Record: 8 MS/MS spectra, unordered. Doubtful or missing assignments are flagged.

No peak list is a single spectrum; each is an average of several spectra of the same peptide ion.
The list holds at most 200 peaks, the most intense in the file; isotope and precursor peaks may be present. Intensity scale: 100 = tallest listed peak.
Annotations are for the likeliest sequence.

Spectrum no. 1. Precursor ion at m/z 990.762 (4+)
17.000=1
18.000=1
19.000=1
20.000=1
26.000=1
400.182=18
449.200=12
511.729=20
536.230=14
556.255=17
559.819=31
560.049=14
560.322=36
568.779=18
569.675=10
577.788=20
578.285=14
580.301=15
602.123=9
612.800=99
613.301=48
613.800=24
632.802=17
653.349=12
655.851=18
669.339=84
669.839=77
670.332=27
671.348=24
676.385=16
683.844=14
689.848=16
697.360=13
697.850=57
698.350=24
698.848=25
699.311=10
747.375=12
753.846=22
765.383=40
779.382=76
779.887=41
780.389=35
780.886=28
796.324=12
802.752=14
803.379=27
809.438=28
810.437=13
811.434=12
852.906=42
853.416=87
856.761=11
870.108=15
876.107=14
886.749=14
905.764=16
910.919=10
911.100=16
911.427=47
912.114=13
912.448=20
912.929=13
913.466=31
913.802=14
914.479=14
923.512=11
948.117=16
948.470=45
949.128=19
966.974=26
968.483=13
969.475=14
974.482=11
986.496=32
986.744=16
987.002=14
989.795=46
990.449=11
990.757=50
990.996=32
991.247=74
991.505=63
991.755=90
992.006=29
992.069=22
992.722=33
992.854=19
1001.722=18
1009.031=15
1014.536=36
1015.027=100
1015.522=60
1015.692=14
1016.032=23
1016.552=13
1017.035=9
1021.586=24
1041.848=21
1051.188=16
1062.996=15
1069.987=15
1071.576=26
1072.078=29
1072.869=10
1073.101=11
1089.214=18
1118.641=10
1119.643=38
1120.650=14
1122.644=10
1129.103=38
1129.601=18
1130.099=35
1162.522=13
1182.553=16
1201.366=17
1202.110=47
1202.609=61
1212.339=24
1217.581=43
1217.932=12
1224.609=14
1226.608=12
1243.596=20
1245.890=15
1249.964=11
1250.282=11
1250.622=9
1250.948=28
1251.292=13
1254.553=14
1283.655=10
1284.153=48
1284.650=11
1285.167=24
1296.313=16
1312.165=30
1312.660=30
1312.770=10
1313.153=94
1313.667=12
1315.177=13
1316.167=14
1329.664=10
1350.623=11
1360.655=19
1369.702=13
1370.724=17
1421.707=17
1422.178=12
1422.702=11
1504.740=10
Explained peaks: 559.819 = y10++, 560.322 = y10++ 13C, 568.779 = b10-NH3++, 612.800 = b11++, 613.301 = b11++ 13C, 613.800 = b11++ 13C2, 669.339 = b12++, 669.839 = b12++ 13C, 670.332 = b12++ 13C2, 697.850 = b13++, 698.350 = b13++ 13C, 698.848 = b13++ 13C2, 779.382 = b14++, 779.887 = b14++ 13C, 780.389 = b14++ 13C2, 780.886 = b14++ 13C3, 809.438 = y7, 810.437 = y7 13C, 811.434 = y7 13C2, 852.906 = b15++, 948.117 = b25+++, 966.974 = b17++, 986.496 = parent-NH3++++, 986.744 = parent-NH3++++ 13C, 987.002 = parent-NH3++++ 13C2, 990.757 = parent++++, 990.996 = parent++++ 13C, 991.247 = parent++++ 13C2, 991.505 = parent++++ 13C3, 1014.536 = y18++, 1021.586 = y9, 1041.848 = y28+++, 1051.188 = b28+++, 1118.641 = y10, 1182.553 = b21-NH3++, 1202.110 = y21++, 1202.609 = y21++ 13C, 1224.609 = b11, 1249.964 = y33+++, 1250.282 = y33+++ 13C, 1250.622 = y33+++ 13C2, 1250.948 = y33+++ 13C3, 1283.655 = y22++, 1312.165 = y23++, 1312.660 = y23++ 13C, 1421.707 = b25++
Sequences that fit:
* VIVC[Carbamidomethyl]DIHSTQALGYFDIPVDHIYGQPVILDYLASK | high, 90%

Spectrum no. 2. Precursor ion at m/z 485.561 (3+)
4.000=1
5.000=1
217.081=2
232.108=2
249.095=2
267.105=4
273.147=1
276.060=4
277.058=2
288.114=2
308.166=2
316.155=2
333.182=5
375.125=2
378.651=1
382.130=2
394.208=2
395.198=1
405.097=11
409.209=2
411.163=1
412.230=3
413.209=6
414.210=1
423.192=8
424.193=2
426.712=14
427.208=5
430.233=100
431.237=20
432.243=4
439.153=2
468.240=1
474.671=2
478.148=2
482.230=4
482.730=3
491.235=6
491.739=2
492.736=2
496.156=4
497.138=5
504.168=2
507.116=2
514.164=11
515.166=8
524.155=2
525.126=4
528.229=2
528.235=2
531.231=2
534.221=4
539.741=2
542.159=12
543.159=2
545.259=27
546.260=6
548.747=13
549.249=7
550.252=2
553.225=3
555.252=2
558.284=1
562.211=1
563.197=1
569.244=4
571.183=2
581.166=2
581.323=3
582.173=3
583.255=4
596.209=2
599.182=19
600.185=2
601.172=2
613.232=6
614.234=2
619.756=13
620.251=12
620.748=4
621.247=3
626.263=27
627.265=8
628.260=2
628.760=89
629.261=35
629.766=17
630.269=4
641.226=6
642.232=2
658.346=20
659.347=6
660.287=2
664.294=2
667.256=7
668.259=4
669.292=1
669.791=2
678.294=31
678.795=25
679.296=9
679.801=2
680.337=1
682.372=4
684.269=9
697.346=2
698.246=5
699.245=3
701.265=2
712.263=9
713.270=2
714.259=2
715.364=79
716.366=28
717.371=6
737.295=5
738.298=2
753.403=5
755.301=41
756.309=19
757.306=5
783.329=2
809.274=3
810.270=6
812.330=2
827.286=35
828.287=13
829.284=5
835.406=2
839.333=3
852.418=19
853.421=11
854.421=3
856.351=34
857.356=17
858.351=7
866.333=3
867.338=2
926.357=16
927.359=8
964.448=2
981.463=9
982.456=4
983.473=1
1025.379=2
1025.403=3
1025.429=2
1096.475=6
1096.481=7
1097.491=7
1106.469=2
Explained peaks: 249.095 = int(EH-H2O), 267.105 = int(EH), 276.060 = int(C[Carbamidomethyl]D), 277.058 = int(C[Carbamidomethyl]D) 13C, 308.166 = int(HGI), 316.155 = y3-NH3, 333.182 = y3, 375.125 = int(VC[Carbamidomethyl]D), 382.130 = int(DEH), 405.097 = int(C[Carbamidomethyl]DE), 412.230 = y4-H2O, 413.209 = y4-NH3, 414.210 = y4-NH3 13C, 423.192 = int(HGID), 424.193 = int(HGID) 13C, 426.712 = y8++, 427.208 = int(IDPT), 430.233 = y4, 431.237 = y4 13C, 432.243 = y4 13C2, 439.153 = int(DEHG), 482.230 = y9-H2O++, 482.730 = y9-H2O++ 13C, 491.235 = y9++, 491.739 = y9++ 13C, 504.168 = int(VC[Carbamidomethyl]DE), 528.235 = y5-NH3, 539.741 = y10-H2O++, 542.159 = int(C[Carbamidomethyl]DEH), 543.159 = int(C[Carbamidomethyl]DEH) 13C, 545.259 = y5, 546.260 = y5 13C, 548.747 = y10++, 549.249 = y10++ 13C, 619.756 = y11-H2O++, 620.251 = y11-H2O++ 13C, 620.748 = y11-H2O++ 13C2, 621.247 = y11-H2O++ 13C3, 628.760 = y11++, 629.261 = y11++ 13C, 629.766 = y11++ 13C2, 630.269 = y11++ 13C3, 658.346 = y6, 659.347 = y6 13C, 669.292 = y12-H2O++, 669.791 = y12-NH3++, 678.294 = y12++, 678.795 = y12++ 13C, 679.296 = y12++ 13C2, 679.801 = y12++ 13C3, 697.346 = y7-H2O, 715.364 = y7, 716.366 = y7 13C, 717.371 = y7 13C2, 835.406 = y8-NH3, 852.418 = y8, 853.421 = y8 13C, 854.421 = y8 13C2, 964.448 = y9-NH3, 981.463 = y9, 982.456 = y9 13C, 983.473 = y9 13C2, 1025.429 = b9, 1096.481 = y10, 1097.491 = y10 13C
Sequences that fit:
* VVC[Carbamidomethyl]DEHGIDPTGR | very high, 99%

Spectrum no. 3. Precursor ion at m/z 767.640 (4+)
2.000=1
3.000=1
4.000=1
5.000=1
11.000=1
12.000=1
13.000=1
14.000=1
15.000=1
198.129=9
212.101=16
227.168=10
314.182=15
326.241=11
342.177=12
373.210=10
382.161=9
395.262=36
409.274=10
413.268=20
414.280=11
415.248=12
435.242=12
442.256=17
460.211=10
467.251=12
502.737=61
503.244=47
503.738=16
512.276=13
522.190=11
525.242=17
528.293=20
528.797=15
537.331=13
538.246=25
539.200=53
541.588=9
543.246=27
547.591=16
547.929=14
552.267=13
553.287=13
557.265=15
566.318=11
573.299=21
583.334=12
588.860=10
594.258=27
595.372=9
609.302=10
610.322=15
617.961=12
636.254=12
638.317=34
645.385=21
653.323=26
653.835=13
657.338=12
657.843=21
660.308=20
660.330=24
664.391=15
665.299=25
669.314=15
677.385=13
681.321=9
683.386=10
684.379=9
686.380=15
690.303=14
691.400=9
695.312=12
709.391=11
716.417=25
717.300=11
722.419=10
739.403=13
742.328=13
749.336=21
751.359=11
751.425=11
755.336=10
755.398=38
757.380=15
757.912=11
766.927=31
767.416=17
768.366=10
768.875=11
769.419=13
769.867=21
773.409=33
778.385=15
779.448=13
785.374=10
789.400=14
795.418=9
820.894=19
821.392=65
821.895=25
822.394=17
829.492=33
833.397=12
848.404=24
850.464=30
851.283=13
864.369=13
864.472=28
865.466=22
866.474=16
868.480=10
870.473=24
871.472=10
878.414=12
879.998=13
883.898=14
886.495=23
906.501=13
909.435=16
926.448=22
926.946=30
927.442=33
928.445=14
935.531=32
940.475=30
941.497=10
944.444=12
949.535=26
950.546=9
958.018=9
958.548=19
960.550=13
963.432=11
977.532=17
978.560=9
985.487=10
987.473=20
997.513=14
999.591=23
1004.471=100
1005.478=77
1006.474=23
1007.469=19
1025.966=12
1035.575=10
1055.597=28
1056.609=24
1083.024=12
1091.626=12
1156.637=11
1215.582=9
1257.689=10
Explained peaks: 326.241 = b3, 395.262 = b4-H2O, 413.268 = b4, 415.248 = int(SLLT), 502.737 = y8++, 503.244 = y8++ 13C, 503.738 = y8++ 13C2, 538.246 = int(PDDPL), 547.591 = y14+++, 547.929 = y14+++ 13C, 552.267 = y9++, 594.258 = y4, 657.338 = y11++, 665.299 = y5, 686.380 = b6, 690.303 = y18+++, 695.312 = int(PEIAHM[Oxidation]), 755.398 = b7-H2O, 773.409 = b7, 778.385 = y6, 820.894 = y14++, 868.480 = b8-H2O, 878.414 = y15++, 886.495 = b8, 926.946 = y16++, 927.442 = y16++ 13C, 940.475 = y8-CH4SO, 987.473 = y8-NH3, 999.591 = b9, 1004.471 = y8, 1005.478 = y8 13C, 1006.474 = y8 13C2, 1007.469 = y8 13C3, 1025.966 = y18-H2O++, 1083.024 = y19-NH3++
Sequences that fit:
* VLLSIC[Carbamidomethyl]SLLTDPN[Deamidated]PDDPLVPEIAHM[Oxidation]YK | very high, 99%

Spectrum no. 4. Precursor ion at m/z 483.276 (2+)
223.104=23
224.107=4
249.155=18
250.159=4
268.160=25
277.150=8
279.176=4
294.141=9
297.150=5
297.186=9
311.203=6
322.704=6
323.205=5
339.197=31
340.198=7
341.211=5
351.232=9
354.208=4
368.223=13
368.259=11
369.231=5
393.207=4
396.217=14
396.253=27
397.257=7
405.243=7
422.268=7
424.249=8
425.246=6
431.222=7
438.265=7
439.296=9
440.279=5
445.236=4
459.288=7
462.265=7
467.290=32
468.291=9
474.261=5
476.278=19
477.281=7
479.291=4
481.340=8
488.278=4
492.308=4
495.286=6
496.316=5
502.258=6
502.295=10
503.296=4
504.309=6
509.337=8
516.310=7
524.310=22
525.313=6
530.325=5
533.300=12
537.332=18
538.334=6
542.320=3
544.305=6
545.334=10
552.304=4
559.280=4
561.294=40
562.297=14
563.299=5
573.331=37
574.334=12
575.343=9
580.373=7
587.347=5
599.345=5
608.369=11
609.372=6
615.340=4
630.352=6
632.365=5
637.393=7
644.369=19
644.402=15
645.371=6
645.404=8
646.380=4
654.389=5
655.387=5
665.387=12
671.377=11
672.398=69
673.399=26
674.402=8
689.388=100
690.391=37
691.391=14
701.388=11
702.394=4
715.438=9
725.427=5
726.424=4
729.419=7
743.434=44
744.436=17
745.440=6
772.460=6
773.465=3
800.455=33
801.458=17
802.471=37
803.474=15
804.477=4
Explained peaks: 223.104 = y2, 224.107 = y2 13C, 249.155 = a2, 250.159 = a2 13C, 268.160 = int(PAV), 277.150 = b2, 294.141 = y3, 297.186 = int(KPA), 339.197 = int(PAVA), 340.198 = int(PAVA) 13C, 393.207 = y4, 396.217 = int(PAVAG), 396.253 = int(KPAV), 397.257 = int(KPAV) 13C, 405.243 = b3, 474.261 = parent-H2O++, 502.295 = b4, 503.296 = b4 13C, 545.334 = a5, 561.294 = y6, 562.297 = y6 13C, 563.299 = y6 13C2, 573.331 = b5, 574.334 = b5 13C, 575.343 = b5 13C2, 644.402 = a6, 645.404 = a6 13C, 654.389 = b6-H2O, 672.398 = b6, 673.399 = b6 13C, 674.402 = b6 13C2, 689.388 = y7, 690.391 = y7 13C, 691.391 = y7 13C2, 715.438 = a7, 725.427 = b7-H2O, 726.424 = b7-H2O 13C, 743.434 = b7, 744.436 = b7 13C, 745.440 = b7 13C2, 772.460 = a8, 773.465 = a8 13C, 800.455 = b8, 801.458 = b8 13C, 802.471 = y8, 803.474 = y8 13C, 804.477 = y8 13C2
Sequences that fit:
* YLKPAVAGF | very high, 99%

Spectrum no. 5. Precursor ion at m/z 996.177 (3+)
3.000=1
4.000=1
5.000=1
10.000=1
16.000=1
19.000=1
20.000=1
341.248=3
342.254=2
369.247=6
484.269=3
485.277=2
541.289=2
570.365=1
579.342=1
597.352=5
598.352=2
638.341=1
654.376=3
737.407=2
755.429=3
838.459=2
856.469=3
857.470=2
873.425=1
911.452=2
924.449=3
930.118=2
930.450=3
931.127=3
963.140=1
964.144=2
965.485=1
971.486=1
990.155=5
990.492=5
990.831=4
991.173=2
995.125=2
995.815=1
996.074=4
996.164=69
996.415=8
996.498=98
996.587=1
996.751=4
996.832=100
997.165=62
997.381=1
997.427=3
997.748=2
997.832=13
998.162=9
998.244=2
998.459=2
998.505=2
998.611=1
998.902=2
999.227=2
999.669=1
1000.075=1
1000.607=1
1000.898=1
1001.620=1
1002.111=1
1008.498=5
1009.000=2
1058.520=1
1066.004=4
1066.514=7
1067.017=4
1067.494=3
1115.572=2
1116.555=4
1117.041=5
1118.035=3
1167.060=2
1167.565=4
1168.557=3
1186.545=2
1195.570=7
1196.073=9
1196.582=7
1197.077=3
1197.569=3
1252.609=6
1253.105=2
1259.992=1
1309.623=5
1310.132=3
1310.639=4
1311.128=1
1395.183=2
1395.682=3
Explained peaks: 341.248 = a4, 369.247 = b4, 484.269 = b5, 579.342 = b6-H2O, 597.352 = b6, 598.352 = b6 13C, 654.376 = b7, 737.407 = b8-H2O, 755.429 = b8, 838.459 = b9-H2O, 856.469 = b9, 857.470 = b9 13C, 930.118 = y29+++, 930.450 = y29+++ 13C, 963.140 = y30+++, 971.486 = b10, 990.155 = parent-H2O+++, 990.492 = parent-H2O+++ 13C, 990.831 = parent-H2O+++ 13C2, 991.173 = parent-H2O+++ 13C3, 996.164 = parent+++, 996.498 = parent+++ 13C, 996.832 = parent+++ 13C2, 997.165 = parent+++ 13C3, 1008.498 = y21++, 1009.000 = y21++ 13C, 1058.520 = b11, 1066.004 = y22++, 1066.514 = y22++ 13C, 1067.017 = y22++ 13C2, 1116.555 = y23++, 1117.041 = y23++ 13C, 1167.060 = y24++, 1167.565 = y24++ 13C, 1186.545 = y25-H2O++, 1195.570 = y25++, 1196.073 = y25++ 13C, 1196.582 = y25++ 13C2, 1197.077 = y25++ 13C3, 1309.623 = y27++, 1310.132 = y27++ 13C, 1310.639 = y27++ 13C2, 1311.128 = y27++ 13C3
Sequences that fit:
* VVGIDLGTTN[Deamidated]SAVAAMEGGKPTVVTNAEGAR | low, 60%
* VVGIDLGTTNSAVAAMEGGKPTVVTN[Deamidated]AEGAR | very low, 30%

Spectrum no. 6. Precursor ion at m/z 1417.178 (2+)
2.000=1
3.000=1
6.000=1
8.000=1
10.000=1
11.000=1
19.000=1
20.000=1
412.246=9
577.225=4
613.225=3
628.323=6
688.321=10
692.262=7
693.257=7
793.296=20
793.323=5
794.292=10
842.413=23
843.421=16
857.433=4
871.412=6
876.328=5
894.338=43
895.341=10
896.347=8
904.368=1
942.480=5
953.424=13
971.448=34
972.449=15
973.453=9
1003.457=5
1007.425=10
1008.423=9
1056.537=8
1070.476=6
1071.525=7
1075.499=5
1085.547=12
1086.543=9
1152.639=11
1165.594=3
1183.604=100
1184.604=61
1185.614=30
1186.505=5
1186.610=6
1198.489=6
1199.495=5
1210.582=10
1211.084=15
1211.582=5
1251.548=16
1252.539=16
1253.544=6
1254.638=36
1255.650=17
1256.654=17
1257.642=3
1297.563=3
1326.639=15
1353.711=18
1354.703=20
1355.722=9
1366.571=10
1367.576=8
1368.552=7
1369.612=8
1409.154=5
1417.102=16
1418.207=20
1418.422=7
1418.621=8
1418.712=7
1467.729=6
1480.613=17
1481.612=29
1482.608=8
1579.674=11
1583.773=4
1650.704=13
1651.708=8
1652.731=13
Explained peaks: 412.246 = b4, 577.225 = y4, 628.323 = b6, 793.296 = y6, 794.292 = y6 13C, 842.413 = b8, 843.421 = b8 13C, 876.328 = y7-H2O, 894.338 = y7, 895.341 = y7 13C, 896.347 = y7 13C2, 971.448 = b9, 972.449 = b9 13C, 973.453 = b9 13C2, 1007.425 = y8, 1008.423 = y8 13C, 1165.594 = b11-H2O, 1183.604 = b11, 1184.604 = b11 13C, 1185.614 = b11 13C2, 1186.610 = b11 13C3, 1251.548 = y10, 1252.539 = y10 13C, 1253.544 = y10 13C2, 1254.638 = b12, 1255.650 = b12 13C, 1256.654 = b12 13C2, 1257.642 = b12 13C3, 1353.711 = b13, 1354.703 = b13 13C, 1355.722 = b13 13C2, 1366.571 = y11, 1367.576 = y11 13C, 1467.729 = b14, 1480.613 = y12, 1481.612 = y12 13C, 1482.608 = y12 13C2, 1579.674 = y13, 1650.704 = y14, 1651.708 = y14 13C, 1652.731 = y14 13C2
Sequences that fit:
* VALQSEDVELVAVNDPFITTDYMTY | very high, 99%

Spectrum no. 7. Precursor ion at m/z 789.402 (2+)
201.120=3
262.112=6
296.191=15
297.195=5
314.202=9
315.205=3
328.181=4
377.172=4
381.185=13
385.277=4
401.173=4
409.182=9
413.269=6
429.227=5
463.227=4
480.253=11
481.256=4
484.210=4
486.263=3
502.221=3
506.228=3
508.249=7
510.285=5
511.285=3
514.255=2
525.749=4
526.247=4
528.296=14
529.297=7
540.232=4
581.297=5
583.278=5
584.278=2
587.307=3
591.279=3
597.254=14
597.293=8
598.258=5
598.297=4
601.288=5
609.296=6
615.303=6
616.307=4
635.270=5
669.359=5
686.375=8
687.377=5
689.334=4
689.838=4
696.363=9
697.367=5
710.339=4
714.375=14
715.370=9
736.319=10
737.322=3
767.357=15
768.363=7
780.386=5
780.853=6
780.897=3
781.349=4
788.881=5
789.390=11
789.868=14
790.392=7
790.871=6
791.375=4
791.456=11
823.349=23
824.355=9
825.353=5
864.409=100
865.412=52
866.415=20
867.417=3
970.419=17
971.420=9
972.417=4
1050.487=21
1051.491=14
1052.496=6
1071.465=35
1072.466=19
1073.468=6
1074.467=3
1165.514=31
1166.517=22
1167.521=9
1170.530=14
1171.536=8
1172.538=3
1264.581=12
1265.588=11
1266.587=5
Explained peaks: 201.120 = b2, 296.191 = b3-H2O, 297.195 = b3-H2O 13C, 314.202 = b3, 315.205 = b3 13C, 328.181 = int(IVD), 377.172 = y3, 385.277 = a4, 401.173 = int(VDW), 413.269 = b4, 429.227 = int(TIVD), 510.285 = b5-H2O, 511.285 = b5-H2O 13C, 514.255 = int(IVDW), 525.749 = y9++, 526.247 = y9++ 13C, 528.296 = b5, 529.297 = b5 13C, 540.232 = y4, 597.254 = y5, 598.258 = y5 13C, 686.375 = a6, 687.377 = a6 13C, 689.334 = y12++, 689.838 = y12++ 13C, 696.363 = b6-H2O, 697.367 = b6-H2O 13C, 710.339 = y6, 714.375 = b6, 715.370 = b6 13C, 767.357 = y7, 768.363 = y7 13C, 780.386 = parent-H2O++, 780.897 = parent-H2O++ 13C, 789.390 = parent++, 864.409 = y8, 865.412 = y8 13C, 866.415 = y8 13C2, 867.417 = y8 13C3, 1050.487 = y9, 1051.491 = y9 13C, 1052.496 = y9 13C2, 1165.514 = y10, 1166.517 = y10 13C, 1167.521 = y10 13C2, 1264.581 = y11, 1265.588 = y11 13C, 1266.587 = y11 13C2
Sequences that fit:
* VTIVDWPGLGYSDR | very high, 99%

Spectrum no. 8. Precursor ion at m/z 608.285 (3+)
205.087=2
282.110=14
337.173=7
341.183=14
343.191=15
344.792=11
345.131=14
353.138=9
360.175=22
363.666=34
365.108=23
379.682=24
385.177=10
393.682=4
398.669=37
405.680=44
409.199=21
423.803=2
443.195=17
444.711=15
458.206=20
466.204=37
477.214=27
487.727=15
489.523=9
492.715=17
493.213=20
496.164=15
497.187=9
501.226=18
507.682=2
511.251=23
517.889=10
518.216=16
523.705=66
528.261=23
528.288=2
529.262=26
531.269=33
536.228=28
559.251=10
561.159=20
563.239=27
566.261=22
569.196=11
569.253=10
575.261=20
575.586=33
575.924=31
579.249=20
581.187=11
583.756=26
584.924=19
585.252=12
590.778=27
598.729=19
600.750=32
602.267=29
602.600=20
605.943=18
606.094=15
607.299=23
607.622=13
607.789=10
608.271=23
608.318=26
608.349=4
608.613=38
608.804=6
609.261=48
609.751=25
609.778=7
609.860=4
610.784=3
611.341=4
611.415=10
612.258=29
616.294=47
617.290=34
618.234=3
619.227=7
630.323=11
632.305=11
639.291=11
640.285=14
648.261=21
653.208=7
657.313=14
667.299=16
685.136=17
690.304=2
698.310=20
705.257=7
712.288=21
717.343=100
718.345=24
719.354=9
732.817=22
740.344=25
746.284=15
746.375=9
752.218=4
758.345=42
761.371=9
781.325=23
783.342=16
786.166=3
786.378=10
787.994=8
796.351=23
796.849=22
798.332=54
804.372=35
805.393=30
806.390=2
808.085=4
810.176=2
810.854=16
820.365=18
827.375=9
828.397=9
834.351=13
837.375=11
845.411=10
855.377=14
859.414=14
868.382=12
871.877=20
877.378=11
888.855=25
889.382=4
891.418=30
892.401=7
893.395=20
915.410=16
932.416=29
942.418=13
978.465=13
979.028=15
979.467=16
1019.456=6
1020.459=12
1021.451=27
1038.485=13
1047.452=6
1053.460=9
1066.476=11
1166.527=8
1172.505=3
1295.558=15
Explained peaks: 341.183 = y3, 343.191 = b3, 379.682 = b7++, 393.682 = y8-H2O++, 458.206 = b9-NH3++, 501.226 = b10-H2O++, 511.251 = b5-NH3, 528.261 = b5, 529.262 = y5, 575.261 = y12-NH3++, 583.756 = y12++, 602.267 = parent-H2O+++, 602.600 = parent-H2O+++ 13C, 608.271 = parent+++, 608.613 = parent+++ 13C, 616.294 = y6, 617.290 = y6 13C, 639.291 = b6-H2O, 640.285 = b6-NH3, 648.261 = y13++, 657.313 = b6, 717.343 = y7, 718.345 = y7 13C, 719.354 = y7 13C2, 732.817 = b15-H2O++, 740.344 = b7-H2O, 758.345 = b7, 786.378 = y8-H2O, 798.332 = y16++, 804.372 = y8, 827.375 = b8-H2O, 845.411 = b8, 891.418 = y9, 915.410 = b9-NH3, 932.416 = b9, 978.465 = y10, 1019.456 = b10, 1047.452 = y11-H2O, 1166.527 = y12, 1295.558 = y13
Sequences that fit:
* VKDNAETSSSSTSSTHGK | very high, 99%

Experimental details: This sample is of Zea mays origin. The method of fragmentation was CID.